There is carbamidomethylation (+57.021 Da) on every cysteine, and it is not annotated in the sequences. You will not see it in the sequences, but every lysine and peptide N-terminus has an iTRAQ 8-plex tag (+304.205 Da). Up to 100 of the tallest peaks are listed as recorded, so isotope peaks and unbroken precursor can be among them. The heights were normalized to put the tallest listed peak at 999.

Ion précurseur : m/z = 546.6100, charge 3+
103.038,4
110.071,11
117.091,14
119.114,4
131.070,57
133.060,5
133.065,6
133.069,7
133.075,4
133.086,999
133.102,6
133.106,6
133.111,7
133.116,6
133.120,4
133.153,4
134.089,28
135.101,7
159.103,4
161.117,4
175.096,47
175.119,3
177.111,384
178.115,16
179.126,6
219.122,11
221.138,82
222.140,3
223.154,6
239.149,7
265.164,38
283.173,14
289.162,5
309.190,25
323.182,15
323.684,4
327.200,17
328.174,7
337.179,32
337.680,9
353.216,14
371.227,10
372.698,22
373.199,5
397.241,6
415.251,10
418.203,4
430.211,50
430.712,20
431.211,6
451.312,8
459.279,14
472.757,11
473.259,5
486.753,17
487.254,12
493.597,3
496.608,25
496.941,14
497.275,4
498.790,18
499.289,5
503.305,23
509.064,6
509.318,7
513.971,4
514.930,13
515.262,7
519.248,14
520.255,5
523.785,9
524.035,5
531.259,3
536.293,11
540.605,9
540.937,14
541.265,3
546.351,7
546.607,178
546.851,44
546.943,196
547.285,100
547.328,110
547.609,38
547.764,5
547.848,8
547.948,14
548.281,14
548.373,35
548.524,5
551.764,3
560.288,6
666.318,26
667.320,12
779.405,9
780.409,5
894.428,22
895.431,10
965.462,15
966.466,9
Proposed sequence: GSSHADIFTEGGR (prob. 0.90)
Theoretical neutral mass: 1636.8112 Da; Precursor mass error: -1.8 ppm
Identified fragments: H immonium 110.071, reporter ion 119.114, y1 175.119, y3 289.162, b4-18(2+) 328.174, b4(2+) 337.179, b4(2+) M+1 337.680, b5(2+) 372.698, b5(2+) M+1 373.199, y4 418.203, b6(2+) 430.211, b6(2+) M+1 430.712, b6(2+) M+2 431.211, b7(2+) 486.753, b7(2+) M+1 487.254, y5 519.248, y5 M+1 520.255, b3 536.293, prec-18(3+) 540.605, prec-17(3+) 540.937, prec(3+) 546.607, prec(3+) M+1 546.943, y10(2+) 551.764, b8(2+) 560.288, y6 666.318, y6 M+1 667.320, y7 779.405, y7 M+1 780.409, y8 894.428, y8 M+1 895.431, y9 965.462, y9 M+1 966.466

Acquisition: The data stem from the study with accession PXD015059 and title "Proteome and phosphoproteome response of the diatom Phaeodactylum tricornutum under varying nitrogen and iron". The sample was sourced from Phaeodactylum tricornutum. Trypsin digestion, iTRAQ 8-plex labelling, fractionation, IMAC phosphopeptide enrichment for phospho runs, LC-MS/MS on LTQ Orbitrap Velos or Velos Pro. Sample details: material: cells. Proteolysis: trypsin. For these measurements the instrument was LTQ Orbitrap Velos.